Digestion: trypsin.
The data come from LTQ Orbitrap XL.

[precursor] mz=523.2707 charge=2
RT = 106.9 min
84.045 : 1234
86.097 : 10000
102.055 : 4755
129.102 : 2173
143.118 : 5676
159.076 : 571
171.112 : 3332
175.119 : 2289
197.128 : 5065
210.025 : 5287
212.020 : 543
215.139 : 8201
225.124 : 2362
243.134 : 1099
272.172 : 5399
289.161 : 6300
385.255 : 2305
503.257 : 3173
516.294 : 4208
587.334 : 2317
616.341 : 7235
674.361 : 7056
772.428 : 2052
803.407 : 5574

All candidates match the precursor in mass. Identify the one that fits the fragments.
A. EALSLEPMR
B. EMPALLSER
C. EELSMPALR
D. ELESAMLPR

Option D, ELESAMLPR. Tally of matched b and y ions: 1 for A, 1 for B, 3 for C and 8 for D.

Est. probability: 99%
Peak annotations:
* 86.097 = Imm-L/I
* 215.139 = a2
* 674.361 = y6
* 803.407 = y7
* 272.172 = y2
* 102.055 = a1
* 516.294 = y4
* 225.124 = b2-H2O
* 587.334 = y5
* 385.255 = y3
* 175.119 = y1
* 84.045 = Imm-E-H2O
* 243.134 = b2
* 159.076 = int SA